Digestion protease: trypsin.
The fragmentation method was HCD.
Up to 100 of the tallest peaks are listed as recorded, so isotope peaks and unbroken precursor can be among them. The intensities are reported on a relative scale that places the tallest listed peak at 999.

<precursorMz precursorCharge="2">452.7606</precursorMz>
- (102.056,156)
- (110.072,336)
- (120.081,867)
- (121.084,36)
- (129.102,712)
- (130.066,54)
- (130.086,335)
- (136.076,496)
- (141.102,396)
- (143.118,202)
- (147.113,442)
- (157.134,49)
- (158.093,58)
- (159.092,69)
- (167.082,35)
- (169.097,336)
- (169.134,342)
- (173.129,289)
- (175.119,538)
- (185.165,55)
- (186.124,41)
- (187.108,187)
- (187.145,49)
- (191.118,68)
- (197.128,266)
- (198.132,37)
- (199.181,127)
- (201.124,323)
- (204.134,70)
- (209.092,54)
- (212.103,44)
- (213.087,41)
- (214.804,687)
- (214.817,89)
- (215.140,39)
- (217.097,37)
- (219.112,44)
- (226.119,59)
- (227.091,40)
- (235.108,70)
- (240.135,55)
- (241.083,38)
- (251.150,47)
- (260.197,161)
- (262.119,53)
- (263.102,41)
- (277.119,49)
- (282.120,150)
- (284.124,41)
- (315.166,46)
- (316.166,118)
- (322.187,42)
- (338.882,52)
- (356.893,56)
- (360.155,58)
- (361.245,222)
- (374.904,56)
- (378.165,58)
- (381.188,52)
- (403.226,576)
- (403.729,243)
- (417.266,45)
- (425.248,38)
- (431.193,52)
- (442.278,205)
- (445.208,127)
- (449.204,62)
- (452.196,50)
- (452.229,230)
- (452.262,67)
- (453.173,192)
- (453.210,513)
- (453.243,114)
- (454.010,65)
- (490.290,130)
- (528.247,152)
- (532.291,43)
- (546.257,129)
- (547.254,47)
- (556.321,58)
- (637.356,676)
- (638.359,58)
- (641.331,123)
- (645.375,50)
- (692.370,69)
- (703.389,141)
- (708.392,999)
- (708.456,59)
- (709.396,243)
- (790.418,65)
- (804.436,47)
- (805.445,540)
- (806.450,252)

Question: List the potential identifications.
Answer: VPAFETLK 0.99

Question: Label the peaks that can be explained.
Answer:
mz,ion
102.056,immonium E
120.081,immonium F
121.084,immonium F 13C
129.102,y1-H2O
130.086,y1-NH3
141.102,int PA-CO
147.113,y1
169.097,int PA
169.134,a2
187.145,int TL-CO
191.118,int AF-CO
197.128,b2
198.132,b2 13C
215.140,int TL
219.112,int AF
260.197,y2
277.119,int FE
316.166,int PAF
360.155,int FET-H2O
361.245,y3
378.165,int FET
403.226,y7++
403.729,y7++ 13C
445.208,int PAFE
449.204,int AFET
490.290,y4
546.257,int PAFET
637.356,y5
638.359,y5 13C
708.392,y6
709.396,y6 13C
805.445,y7
806.450,y7 13C

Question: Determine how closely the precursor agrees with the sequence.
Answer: Since the calculated m/z is 452.7606, the error works out to +0.1 ppm.

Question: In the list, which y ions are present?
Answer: y1, y2, y3, y4, y5, y6 and y7.

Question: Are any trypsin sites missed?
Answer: Zero.